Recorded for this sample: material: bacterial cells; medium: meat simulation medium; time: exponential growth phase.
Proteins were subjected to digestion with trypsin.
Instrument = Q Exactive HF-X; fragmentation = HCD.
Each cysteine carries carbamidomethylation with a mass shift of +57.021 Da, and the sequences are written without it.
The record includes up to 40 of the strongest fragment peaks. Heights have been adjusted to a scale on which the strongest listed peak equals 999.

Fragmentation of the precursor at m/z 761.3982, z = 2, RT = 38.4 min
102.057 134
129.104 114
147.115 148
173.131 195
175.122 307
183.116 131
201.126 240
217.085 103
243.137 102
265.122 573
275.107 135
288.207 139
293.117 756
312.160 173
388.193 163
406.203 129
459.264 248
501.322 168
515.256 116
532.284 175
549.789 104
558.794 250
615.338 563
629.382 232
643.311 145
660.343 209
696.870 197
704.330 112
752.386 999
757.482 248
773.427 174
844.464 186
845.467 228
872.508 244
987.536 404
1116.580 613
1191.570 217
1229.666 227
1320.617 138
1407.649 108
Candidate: EYIEDDKQNVIR
Est. probability: 0.90
Modifications: none | Calculated mass: 1520.7471 Da | Precursor error: +22.8 ppm | Matched intensity: 68% | Bond coverage: 10 of 11 | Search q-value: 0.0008 | Termini: one end was not made by the enzyme
Ion assignments:
ion	m/z
y1	175.122
y2	288.207
y4	501.322
y5	629.382
y6	757.482
y7	872.508
y8	987.536
y9	1116.580
y9 2+	558.794
y10	1229.666
y10 2+	615.338
y11 2+	696.870
b2	293.117
b3	406.203
y9-H2O 2+	549.789
b2-H2O	275.107
b3-H2O	388.193
a1	102.057
a2	265.122
precursor-H2O 2+	752.386
int IE	243.137